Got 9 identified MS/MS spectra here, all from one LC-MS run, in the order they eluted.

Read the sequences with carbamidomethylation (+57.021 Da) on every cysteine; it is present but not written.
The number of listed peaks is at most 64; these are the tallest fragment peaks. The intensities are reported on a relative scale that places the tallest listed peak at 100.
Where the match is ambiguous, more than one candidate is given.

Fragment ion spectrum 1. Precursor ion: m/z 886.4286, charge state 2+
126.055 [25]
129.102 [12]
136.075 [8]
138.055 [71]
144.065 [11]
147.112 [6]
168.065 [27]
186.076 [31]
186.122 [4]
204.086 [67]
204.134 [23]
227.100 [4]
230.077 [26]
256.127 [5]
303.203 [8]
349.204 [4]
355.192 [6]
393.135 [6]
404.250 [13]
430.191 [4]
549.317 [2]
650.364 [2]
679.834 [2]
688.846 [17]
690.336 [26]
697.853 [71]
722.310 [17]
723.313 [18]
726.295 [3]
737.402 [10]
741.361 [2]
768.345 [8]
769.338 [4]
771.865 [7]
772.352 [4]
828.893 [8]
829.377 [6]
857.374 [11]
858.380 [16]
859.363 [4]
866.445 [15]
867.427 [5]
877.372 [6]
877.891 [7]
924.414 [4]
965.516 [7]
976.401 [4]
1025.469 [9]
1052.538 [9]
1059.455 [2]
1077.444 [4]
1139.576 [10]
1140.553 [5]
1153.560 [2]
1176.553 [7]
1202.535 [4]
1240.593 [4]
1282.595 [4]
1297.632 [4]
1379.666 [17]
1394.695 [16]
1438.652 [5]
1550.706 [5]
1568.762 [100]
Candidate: SSPGTSSVESTSITTK with O-linked sugar of composition HexNAc1 (+203.079 Da) (unlocalised)
Match confidence: probable
Fragment ions:
y1 +K	147.112
y3 +TT	349.204
y5 +SI	549.317
y6 +T	650.364
y7 +S	737.402
y8 +E	866.445
y9 +V	965.516
y10 +S	1052.538
y11 +S	1139.576
y13 +GT	1297.632
y14 +P	1394.695
y14++	697.853
y15++ +S	741.361
b5	430.191
y1-H2O	129.102
y14-H2O++	688.846
b13-H2O	1202.535
ox HexNAc fragment	138.055
ox HexNAc fragment	144.065
ox HexNAc-2H2O	168.065
ox HexNAc-H2O	186.076
ox HexNAc	204.086
Y0	1568.762
PGT internal	256.127

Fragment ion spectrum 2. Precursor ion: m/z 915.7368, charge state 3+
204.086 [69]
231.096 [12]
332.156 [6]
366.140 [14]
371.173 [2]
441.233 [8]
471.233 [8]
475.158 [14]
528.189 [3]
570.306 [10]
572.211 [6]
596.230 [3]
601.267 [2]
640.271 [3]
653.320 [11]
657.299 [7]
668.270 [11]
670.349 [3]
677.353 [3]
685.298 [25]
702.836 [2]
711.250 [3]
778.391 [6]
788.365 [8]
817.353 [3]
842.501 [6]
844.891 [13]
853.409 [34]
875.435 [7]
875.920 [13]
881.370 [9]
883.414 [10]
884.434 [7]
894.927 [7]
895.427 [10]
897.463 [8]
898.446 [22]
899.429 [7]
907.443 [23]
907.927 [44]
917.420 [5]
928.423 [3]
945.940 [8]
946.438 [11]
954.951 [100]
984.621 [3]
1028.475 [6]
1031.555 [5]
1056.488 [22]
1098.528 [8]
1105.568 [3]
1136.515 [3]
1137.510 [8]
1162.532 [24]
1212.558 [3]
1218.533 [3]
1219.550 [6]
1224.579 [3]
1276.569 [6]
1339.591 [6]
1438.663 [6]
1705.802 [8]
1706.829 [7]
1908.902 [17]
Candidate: FSVHVDNETSTNSLR carrying about 1038 Da of N-glycan of unsettled composition, taking the precursor as the M+1 isotope peak
Match confidence: probable
Fragment ions:
y6	677.353
y7 +T	778.391
y8 +E	907.443
y10 +DN	1136.515
b4	471.233
b5 +V	570.306
b8 +DNE	928.423
b12-H2O++	657.299
ox HexNAc	204.086
ox HexHexNAc	366.140
ox Hex2HexNAc	528.189
Y0++	853.409
Y1++	954.951
Y2++	1056.488
Y3++	1137.510
Y4++	1218.533
Y0	1705.802
Y1	1908.902
ET internal	231.096

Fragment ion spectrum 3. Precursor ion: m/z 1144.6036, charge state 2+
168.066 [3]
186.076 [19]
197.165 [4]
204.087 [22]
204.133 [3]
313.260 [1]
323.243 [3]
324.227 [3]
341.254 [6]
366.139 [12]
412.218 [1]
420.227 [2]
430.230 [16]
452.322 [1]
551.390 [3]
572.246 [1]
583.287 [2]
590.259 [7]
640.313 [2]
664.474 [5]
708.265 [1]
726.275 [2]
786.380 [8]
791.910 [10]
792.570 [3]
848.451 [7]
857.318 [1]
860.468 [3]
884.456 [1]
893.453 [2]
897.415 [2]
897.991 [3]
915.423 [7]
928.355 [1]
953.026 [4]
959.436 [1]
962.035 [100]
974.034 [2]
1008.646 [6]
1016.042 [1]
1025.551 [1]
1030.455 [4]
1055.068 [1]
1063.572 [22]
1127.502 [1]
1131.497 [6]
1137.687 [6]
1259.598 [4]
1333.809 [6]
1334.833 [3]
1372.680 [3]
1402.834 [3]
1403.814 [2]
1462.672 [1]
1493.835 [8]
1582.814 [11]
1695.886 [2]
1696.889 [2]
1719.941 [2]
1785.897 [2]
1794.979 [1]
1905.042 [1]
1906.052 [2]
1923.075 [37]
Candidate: KVLPILKT(+365.13)DEPVCPEGK
Match confidence: probable
Fragment ions:
y2 +GK	204.133
y4 +PE	430.230
y5 +C	590.259
y7 +PV	786.380
y8 +E	915.423
y9 +D	1030.455
y10 +T	1131.497
y11 +K	1259.598
y12 +L	1372.680
y14 +PI	1582.814
y14++	791.910
y15 +L	1695.886
y15++	848.451
y16 +V	1794.979
y16++	897.991
b3 +KVL	341.254
b5 +PI	551.390
b6 +L	664.474
b7 +K	792.570
b9 +TD	1008.646
b10 +E	1137.687
b12 +PV	1333.809
b13 +C	1493.835
b15 +PE	1719.941
b15++	860.468
y4-H2O	412.218
y5-H2O	572.246
y8-H2O	897.415
b3-H2O	323.243
b3-NH3	324.227
a3	313.260
ox HexNAc-2H2O	168.066
ox HexNAc-H2O	186.076
ox HexNAc	204.087
ox HexHexNAc	366.139
Y0++	962.035
Y1++	1063.572
Y0	1923.075
PILK internal	452.322
y15 iso1	1696.889

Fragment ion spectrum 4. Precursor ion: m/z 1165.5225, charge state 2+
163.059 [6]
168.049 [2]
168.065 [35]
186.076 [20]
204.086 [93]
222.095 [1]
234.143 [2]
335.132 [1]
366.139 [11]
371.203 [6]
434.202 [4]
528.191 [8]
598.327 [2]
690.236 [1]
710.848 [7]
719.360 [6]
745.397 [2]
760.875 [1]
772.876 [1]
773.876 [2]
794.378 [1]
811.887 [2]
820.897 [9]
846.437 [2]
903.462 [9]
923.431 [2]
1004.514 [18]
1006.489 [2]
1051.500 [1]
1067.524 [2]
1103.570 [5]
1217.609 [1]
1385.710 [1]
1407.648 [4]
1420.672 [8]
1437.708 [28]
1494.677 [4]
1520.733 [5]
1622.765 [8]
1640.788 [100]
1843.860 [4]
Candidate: GYN(+892.32)VTGTFNIHSK
Match confidence: probable
Fragment ions:
y2 +SK	234.143
y3 +H	371.203
y5 +NI	598.327
y6 +F	745.397
y7 +T	846.437
y8 +G	903.462
y9 +T	1004.514
y10 +V	1103.570
y11 +N	1217.609
b3 +GYN	335.132
b4 +V	434.202
b10	1067.524
ox HexNAc-2H2O	168.065
ox HexNAc-H2O	186.076
ox HexNAc	204.086
ox HexHexNAc	366.139
ox Hex2HexNAc	528.191
Y0++	719.360
Y1++	820.897
Y0	1437.708
Y1	1640.788
Y2	1843.860

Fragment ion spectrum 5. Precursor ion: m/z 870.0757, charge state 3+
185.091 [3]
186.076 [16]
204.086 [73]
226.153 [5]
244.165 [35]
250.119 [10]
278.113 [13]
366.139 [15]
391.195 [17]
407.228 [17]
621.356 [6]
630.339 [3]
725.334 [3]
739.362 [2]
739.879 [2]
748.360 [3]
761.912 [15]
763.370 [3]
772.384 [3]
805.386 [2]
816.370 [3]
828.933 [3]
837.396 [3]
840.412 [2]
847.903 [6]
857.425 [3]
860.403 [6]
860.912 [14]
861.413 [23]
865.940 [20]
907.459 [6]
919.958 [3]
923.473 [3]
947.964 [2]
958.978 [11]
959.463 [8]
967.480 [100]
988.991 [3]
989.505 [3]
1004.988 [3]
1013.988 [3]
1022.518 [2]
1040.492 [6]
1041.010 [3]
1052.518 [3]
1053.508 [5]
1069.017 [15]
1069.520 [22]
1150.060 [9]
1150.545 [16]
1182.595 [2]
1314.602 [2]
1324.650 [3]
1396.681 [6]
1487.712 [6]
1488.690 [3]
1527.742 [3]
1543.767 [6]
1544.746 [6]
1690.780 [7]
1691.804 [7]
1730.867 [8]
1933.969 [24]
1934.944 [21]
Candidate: NYIFSQKNDTIYPK with an N-glycan of about 876 Da, composition not settled, taking the precursor as the M+1 isotope peak
Match confidence: probable
Fragment ions:
y2 +PK	244.165
y3 +Y	407.228
y5 +TI	621.356
b2 +NY	278.113
b3 +I	391.195
b11	1324.650
b12 +Y	1487.712
y2-H2O	226.153
a2	250.119
ox HexNAc-H2O	186.076
ox HexNAc	204.086
ox HexHexNAc	366.139
Y0++	865.940
Y1++	967.480
Y2++	1069.017
Y0	1730.867
Y2++ iso1	1069.520

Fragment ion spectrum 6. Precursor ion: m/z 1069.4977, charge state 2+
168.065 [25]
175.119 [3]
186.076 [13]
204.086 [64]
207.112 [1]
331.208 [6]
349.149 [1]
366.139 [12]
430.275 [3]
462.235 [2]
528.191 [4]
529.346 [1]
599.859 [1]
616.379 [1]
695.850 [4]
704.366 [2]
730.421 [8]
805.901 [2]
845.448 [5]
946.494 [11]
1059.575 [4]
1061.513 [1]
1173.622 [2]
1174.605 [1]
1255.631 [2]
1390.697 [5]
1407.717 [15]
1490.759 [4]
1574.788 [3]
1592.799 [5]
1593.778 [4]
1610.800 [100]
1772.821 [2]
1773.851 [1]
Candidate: YAN(+730.26)LTDNSVVGVR
Match confidence: probable
Fragment ions:
y1 +R	175.119
y3 +GV	331.208
y4 +V	430.275
y5 +V	529.346
y6 +S	616.379
y7 +N	730.421
y8 +D	845.448
y9 +T	946.494
y10 +L	1059.575
y11 +N	1173.622
b3 +YAN	349.149
b4 +L	462.235
a2	207.112
ox HexNAc-2H2O	168.065
ox HexNAc-H2O	186.076
ox HexNAc	204.086
ox HexHexNAc	366.139
ox Hex2HexNAc	528.191
Y0++	704.366
Y1++	805.901
Y0	1407.717
Y1	1610.800

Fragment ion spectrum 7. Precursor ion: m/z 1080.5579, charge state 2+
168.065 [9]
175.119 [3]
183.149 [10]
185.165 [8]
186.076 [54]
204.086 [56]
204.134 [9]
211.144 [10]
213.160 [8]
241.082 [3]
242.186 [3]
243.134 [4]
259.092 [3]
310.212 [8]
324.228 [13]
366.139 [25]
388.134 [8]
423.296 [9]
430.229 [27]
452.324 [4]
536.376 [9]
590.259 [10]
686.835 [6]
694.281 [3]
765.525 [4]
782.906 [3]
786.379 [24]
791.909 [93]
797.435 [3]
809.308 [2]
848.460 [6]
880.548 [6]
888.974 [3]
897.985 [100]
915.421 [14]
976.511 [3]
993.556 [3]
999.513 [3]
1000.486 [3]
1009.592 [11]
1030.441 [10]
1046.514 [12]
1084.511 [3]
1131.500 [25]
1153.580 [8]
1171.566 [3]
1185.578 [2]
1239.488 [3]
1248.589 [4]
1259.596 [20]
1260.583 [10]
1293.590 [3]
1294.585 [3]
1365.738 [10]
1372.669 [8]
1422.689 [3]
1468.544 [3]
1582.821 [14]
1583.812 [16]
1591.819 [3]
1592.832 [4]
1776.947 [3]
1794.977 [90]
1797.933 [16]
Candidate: VLPILKT(+365.13)DEPVCPEGK
Match confidence: probable
Fragment ions:
y2 +GK	204.134
y4 +PE	430.229
y5 +C	590.259
y7 +PV	786.379
y8 +E	915.421
y9 +D	1030.441
y10 +T	1131.500
y11 +K	1259.596
y12 +L	1372.669
y12++	686.835
y14 +PI	1582.821
y14++	791.909
y15++ +L	848.460
b2 +VL	213.160
b3 +P	310.212
b4 +I	423.296
b5 +L	536.376
b7 +KT	765.525
b8 +D	880.548
b9 +E	1009.592
b12 +PVC	1365.738
b14 +PE	1591.819
y14-H2O++	782.906
a2	185.165
ox HexNAc-2H2O	168.065
ox HexNAc-H2O	186.076
ox HexNAc	204.086
ox HexHexNAc	366.139
Y0++	897.985
Y1++	999.513
Y0	1794.977
LP-CO internal	183.149
LP internal	211.144
LK internal	242.186
LPI internal	324.228
PILK internal	452.324
y14 iso1	1583.812
b14 iso1	1592.832

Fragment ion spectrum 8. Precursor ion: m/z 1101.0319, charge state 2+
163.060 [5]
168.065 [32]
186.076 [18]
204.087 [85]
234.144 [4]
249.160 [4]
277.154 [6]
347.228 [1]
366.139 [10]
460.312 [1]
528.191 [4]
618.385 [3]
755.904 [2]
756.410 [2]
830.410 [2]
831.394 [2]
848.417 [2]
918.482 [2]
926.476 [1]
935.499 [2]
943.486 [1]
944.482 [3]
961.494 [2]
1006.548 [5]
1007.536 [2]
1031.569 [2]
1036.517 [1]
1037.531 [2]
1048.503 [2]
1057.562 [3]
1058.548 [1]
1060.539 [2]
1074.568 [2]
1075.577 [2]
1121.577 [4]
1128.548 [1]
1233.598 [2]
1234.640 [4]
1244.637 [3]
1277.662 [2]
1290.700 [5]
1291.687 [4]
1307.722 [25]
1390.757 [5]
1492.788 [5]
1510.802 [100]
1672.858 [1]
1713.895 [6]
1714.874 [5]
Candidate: YLIDAN(+892.32)GTLISK selected as M+1
Match confidence: probable
Fragment ions:
y2 +SK	234.144
y3 +I	347.228
y4 +L	460.312
y6 +GT	618.385
y9 +DAN	918.482
y10 +I	1031.569
b2 +YL	277.154
b8	848.417
b9 +L	961.494
b10 +I	1074.568
b8-H2O	830.410
b8-NH3	831.394
b9-H2O	943.486
b9-NH3	944.482
b10-NH3	1057.562
a2	249.160
ox HexNAc-2H2O	168.065
ox HexNAc-H2O	186.076
ox HexNAc	204.087
ox HexHexNAc	366.139
ox Hex2HexNAc	528.191
Y1++	755.904
Y0	1307.722
Y1	1510.802
Y2	1713.895
Y1++ iso1	756.410
b10 iso1	1075.577

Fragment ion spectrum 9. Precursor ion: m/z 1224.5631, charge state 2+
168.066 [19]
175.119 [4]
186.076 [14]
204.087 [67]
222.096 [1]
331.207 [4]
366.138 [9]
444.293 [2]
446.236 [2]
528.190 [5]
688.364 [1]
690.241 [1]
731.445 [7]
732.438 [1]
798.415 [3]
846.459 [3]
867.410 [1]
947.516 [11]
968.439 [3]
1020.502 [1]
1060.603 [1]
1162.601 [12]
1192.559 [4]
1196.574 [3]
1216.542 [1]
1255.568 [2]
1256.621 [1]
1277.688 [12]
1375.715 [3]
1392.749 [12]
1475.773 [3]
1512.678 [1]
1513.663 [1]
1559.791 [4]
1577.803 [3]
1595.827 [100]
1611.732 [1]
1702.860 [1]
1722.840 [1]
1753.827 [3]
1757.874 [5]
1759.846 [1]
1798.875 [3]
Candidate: FAN(+1054.37)ITDSSIIGVR selected as M+1
Match confidence: probable
Fragment ions:
y1 +R	175.119
y3 +GV	331.207
y4 +I	444.293
y7 +SSI	731.445
y8 +D	846.459
y9 +T	947.516
y10 +I	1060.603
b4	446.236
ox HexNAc-2H2O	168.066
ox HexNAc-H2O	186.076
ox HexNAc	204.087
ox HexHexNAc	366.138
ox Hex2HexNAc	528.190
Y1++	798.415
Y0	1392.749
Y1	1595.827
Y2	1798.875

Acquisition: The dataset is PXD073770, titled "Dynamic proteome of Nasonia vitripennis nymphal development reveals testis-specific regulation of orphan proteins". The sample was obtained from Nasonia vitripennis. The digesting enzyme was trypsin. The data come from Q Exactive HF.